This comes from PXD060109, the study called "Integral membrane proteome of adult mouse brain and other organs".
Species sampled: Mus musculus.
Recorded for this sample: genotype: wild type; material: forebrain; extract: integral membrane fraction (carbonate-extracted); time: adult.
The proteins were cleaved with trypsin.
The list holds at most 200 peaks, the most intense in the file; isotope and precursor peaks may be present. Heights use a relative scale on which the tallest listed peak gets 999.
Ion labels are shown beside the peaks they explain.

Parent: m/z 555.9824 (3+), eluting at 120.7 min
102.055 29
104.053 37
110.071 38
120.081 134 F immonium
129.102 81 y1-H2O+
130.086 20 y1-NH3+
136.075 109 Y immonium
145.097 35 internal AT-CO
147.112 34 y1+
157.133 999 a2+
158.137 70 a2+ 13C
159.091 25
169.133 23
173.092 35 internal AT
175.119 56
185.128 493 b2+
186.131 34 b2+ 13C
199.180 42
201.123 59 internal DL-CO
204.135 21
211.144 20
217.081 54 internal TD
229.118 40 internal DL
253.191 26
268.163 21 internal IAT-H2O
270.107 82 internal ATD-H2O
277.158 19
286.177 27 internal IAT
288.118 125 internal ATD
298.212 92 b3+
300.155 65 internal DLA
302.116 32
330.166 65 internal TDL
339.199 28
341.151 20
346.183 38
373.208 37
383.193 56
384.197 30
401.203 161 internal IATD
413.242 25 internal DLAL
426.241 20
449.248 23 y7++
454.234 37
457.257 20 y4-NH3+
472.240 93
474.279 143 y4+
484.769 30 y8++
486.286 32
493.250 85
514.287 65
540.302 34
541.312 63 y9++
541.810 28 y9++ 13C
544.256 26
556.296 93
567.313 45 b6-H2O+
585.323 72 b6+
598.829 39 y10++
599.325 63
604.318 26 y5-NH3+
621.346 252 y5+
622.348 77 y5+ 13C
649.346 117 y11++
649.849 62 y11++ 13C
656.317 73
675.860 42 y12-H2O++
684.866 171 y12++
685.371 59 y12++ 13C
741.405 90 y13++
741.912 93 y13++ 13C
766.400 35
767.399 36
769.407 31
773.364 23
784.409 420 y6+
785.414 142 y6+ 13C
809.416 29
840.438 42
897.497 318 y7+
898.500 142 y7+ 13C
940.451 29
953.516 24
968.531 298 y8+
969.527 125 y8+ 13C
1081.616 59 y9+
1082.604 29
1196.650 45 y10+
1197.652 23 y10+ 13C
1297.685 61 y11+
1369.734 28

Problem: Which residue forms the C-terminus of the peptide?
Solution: K (lysine).

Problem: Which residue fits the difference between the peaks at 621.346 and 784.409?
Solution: The gap amounts to 163.063; the matching residue is tyrosine (Y) at residue mass 163.063.

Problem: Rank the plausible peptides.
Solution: AIIATDLALYFGNRK, probability 99%